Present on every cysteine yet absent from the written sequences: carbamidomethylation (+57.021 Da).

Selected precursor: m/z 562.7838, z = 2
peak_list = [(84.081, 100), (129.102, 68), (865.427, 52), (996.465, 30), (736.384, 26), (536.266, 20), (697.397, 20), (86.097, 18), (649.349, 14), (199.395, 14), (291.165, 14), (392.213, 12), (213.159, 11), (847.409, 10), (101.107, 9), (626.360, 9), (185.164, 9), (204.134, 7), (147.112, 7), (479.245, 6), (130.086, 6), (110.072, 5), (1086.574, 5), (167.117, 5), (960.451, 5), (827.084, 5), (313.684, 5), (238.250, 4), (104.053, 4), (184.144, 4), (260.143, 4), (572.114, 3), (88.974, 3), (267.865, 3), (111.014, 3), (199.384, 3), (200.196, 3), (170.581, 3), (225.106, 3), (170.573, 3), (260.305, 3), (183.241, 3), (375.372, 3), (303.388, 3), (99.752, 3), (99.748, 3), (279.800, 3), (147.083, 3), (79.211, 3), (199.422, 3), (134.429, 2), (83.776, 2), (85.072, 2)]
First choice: KMESLGSTSGK (prob. 99%)
Modified residues: none; Elemental formula: C45H81N13O18S; Mass error: -1.1 ppm; Share of listed intensity explained: 72%; Backbone bonds with an ion: 10 of 10; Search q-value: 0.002; Species: Schistosoma mansoni; Precursor neutral mass: 1123.553 Da; Order taken from the database: none
What each peak is: 84.081: imm K-NH3; 129.102: y1-H2O; 865.427: y9; 996.465: y10; 736.384: y8; 536.266: y6; 86.097: imm L/I; 649.349: y7; 291.165: y3; 392.213: y4; 847.409: y9-H2O; 101.107: a1; 204.134: y2; 147.112: y1; 479.245: y5; 130.086: y1-NH3; 960.451: b10-H2O; 104.053: imm M; 260.143: b2

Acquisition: Sample: Schistosoma mansoni. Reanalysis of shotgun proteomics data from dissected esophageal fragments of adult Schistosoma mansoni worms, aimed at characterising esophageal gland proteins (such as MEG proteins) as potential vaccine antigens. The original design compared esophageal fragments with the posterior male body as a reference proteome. Experimental condition: material: esophageal fragment of adult worm; time: adult, 45 days after mouse infection. Protease for the digest: trypsin. Which instrument? Q Exactive HF.